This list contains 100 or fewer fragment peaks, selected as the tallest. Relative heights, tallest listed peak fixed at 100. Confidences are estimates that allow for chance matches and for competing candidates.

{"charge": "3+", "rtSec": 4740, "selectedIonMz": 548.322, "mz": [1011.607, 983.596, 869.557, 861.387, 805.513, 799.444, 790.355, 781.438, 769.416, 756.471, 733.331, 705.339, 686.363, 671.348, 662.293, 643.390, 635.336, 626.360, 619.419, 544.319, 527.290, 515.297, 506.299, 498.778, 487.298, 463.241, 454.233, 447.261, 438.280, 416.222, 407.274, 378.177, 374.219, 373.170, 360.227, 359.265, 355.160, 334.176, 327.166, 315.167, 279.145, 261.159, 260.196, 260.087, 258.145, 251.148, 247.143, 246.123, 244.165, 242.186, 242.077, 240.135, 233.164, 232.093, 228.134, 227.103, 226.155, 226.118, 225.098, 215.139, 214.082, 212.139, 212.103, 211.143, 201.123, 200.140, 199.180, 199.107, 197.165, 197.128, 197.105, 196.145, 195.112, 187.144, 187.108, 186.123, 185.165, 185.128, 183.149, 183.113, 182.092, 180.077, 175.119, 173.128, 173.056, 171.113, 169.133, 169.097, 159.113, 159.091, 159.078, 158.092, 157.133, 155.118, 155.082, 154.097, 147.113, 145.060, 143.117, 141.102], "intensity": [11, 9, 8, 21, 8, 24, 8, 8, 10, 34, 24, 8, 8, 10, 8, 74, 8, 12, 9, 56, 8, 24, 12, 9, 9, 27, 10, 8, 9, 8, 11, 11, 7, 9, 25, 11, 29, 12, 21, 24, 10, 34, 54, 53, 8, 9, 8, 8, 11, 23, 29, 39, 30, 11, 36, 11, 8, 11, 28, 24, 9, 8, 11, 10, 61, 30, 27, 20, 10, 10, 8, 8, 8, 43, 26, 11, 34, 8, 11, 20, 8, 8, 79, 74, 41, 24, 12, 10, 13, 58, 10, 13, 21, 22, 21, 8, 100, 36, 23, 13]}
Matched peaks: 147.113 y1 | 260.196 y2 | 359.265 y3 | 619.419 y5 | 805.513 y7 | 173.056 b2 | 260.087 b3 | 373.170 b4 | 463.241 b9++ | 242.186 y2-H2O | 1011.607 y9-H2O | 506.299 y9-H2O++ | 242.077 b3-H2O | 355.160 b4-H2O | 454.233 b9-H2O++ | 145.060 a2 | 232.093 a3 | 240.135 int(GSL-H2O) | 258.145 int(GSL) | 334.176 int(SVF) | 360.227 int(VFL) | 447.261 int(SVFL)
Candidate: DGSLLKSHSVFLVIK, probability 99%
Modified residues: none | Share of listed intensity explained: 27% | Backbone bonds with an ion: 9 of 14 | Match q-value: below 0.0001 | Protein: Alpha-2-macroglobulin like 1 (A2ML1, F6YA47) | Precursor neutral mass: 1641.944 Da

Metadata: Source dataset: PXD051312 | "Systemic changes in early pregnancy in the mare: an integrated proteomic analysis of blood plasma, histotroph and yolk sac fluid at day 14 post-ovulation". Material from Equus caballus was analysed. Protease for the digest: trypsin. Fragmentation method: HCD.